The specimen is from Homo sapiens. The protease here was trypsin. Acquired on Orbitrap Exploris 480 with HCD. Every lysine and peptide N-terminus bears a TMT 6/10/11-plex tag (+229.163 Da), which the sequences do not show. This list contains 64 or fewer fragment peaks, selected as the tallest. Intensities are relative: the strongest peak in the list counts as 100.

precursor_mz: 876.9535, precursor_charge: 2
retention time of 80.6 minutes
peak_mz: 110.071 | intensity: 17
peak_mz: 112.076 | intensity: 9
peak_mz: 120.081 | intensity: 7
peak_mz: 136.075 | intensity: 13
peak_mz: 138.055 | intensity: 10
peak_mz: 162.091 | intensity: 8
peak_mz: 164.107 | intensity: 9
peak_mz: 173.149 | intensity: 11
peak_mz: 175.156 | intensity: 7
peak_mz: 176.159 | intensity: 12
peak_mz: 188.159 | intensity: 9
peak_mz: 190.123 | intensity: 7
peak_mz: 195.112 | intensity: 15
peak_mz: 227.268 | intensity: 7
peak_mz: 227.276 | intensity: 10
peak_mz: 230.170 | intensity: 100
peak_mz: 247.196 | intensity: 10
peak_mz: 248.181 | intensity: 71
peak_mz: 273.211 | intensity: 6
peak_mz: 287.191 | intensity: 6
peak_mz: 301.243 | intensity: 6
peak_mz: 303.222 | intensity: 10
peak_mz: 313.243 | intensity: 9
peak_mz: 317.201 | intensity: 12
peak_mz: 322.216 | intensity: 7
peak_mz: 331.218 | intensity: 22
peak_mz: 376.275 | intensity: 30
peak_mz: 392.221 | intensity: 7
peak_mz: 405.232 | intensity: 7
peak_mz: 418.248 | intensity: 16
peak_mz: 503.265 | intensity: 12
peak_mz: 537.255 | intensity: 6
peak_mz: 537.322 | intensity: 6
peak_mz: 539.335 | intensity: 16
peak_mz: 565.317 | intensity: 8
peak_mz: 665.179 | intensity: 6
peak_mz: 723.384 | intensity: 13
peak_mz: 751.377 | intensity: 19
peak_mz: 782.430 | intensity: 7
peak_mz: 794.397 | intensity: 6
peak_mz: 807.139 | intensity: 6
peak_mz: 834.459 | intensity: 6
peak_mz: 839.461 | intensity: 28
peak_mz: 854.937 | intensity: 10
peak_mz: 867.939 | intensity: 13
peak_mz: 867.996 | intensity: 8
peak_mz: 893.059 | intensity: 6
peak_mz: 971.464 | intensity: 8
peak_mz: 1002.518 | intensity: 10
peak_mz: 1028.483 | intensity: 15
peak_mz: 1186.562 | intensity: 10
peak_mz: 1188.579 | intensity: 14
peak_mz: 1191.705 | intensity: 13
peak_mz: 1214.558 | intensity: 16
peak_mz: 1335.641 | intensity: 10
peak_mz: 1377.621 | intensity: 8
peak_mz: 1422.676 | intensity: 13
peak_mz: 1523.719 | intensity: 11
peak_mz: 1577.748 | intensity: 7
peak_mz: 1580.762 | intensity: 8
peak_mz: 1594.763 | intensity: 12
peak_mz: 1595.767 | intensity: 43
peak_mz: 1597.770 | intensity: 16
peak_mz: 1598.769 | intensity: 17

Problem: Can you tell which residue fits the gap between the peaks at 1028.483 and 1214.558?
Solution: A residue mass of 186.079, that of tryptophan (W), matches the observed gap of 186.075.

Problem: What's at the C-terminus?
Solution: K = lysine.

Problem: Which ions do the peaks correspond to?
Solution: y1 +K at 376.275, y2 +Y at 539.335, y4 +GW at 782.430, y5 +G at 839.461, y6 +Y at 1002.518, y8 +GE at 1188.579, y9 +F at 1335.641, y10 +S at 1422.676, b1 +T at 331.218, b2 +S at 418.248, b3 +F at 565.317, b5 +GE at 751.377, b7 +YG at 971.464, b8 +G at 1028.483, b9 +W at 1214.558, b10 +Y at 1377.621, a1 at 303.222, a3 at 537.322, a5 at 723.384, a9 at 1186.562, prec-18^2 at 867.939, imm F at 120.081, imm Y at 136.075, intact tag at 230.170

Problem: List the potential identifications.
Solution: TSFGEYGGWYK (confident, 99%)